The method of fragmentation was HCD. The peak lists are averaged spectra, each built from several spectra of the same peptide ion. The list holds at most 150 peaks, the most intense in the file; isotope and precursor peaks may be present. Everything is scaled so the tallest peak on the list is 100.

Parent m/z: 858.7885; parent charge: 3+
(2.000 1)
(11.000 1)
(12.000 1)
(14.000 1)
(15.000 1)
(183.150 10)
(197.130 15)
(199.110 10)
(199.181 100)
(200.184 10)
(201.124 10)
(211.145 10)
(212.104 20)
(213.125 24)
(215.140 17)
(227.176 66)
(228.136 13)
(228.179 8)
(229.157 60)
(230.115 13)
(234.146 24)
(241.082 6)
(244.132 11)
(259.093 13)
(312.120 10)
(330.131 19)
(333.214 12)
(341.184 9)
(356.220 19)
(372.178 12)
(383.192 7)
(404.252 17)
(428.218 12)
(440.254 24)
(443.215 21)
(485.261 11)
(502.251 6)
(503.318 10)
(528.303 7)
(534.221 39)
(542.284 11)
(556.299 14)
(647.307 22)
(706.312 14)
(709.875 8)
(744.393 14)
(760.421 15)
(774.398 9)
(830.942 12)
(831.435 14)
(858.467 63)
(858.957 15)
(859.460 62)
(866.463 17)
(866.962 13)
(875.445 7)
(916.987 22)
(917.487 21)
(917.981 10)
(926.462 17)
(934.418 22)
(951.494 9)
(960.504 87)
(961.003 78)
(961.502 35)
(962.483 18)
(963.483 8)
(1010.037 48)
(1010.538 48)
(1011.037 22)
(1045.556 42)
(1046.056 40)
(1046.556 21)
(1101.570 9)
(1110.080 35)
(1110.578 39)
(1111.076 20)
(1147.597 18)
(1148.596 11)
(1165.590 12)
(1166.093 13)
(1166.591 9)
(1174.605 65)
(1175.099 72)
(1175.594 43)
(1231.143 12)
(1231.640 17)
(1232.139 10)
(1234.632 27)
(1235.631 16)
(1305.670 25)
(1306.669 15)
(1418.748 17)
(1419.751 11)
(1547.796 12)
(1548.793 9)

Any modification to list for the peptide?
Modifications to report: none.

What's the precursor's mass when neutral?
2573.344 Da = 3 × (m/z − 1.00728).

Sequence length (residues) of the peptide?
26 residues.

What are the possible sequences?
ILEEAVSTALELASGKSDGAEVAVSK
Match confidence: 0.99
Also possible: none found

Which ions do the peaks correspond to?
199.181: a2, 960.504: y20 2+, 961.003: y20 2+ iso1, 1175.099: y24 2+ iso1, 227.176: b2, 1174.605: y24 2+, 1010.538: y21 2+ iso1, 1010.037: y21 2+, 1175.594: y24 2+ iso2, 1045.556: y22 2+, 1046.056: y22 2+ iso1, 1110.578: y23 2+ iso1, 1110.080: y23 2+, 961.502: y20 2+ iso2, 1234.632: y13, 1305.670: y14, 234.146: y2, 916.987: y19 2+, 1011.037: y21 2+ iso2, 917.487: y19 2+ iso1, 443.215: internal LEEA, 1046.556: y22 2+ iso2, 1111.076: y23 2+ iso2, 330.131: internal EEA, 356.220: b3, 1147.597: y12, 962.483: y10, 404.252: y4, 866.463: y18 2+, 1418.748: y15, 1231.640: y25 2+ iso1, 1235.631: y13 iso1, 1306.669: y14 iso1, 760.421: y8, 556.299: b5, 831.435: y17 2+ iso1, 259.093: internal EE, 866.962: y18 2+ iso1, 1166.093: y24-H2O 2+ iso1, 1165.590: y24-H2O 2+, 333.214: y3, 830.942: y17 2+, 1231.143: y25 2+, 1547.796: y16, 372.178: internal LEE, 1419.751: y15 iso1, 485.261: b4, 1148.596: y12 iso1, 200.184: a2 iso1, 917.981: y19 2+ iso2, 1232.139: y25 2+ iso2, 503.318: y5, 312.120: internal EEA-H2O, 774.398: y16 2+, 1101.570: y23-NH3 2+, 1166.591: y24-H2O 2+ iso2, 1548.793: y16 iso1, 951.494: y20-H2O 2+, 963.483: y10 iso1, 709.875: y15 2+, 228.179: b2 iso1, 528.303: a5, 875.445: y9, 241.082: internal EE-H2O

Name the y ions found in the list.
y2, y3, y4, y5, y8, y9, y10, y12, y13, y14, y15, y16, y17, y18, y19, y20, y21, y22, y23, y24 and y25.

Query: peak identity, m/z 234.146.
The peak at m/z 234.146 belongs to y2, i.e. the last 2 residues (SK), charge 1+.

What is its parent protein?
Metalloprotease PmbA (pmbA, P0AFK0), residues 17 to 42.

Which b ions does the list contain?
b2, b3, b4 and b5.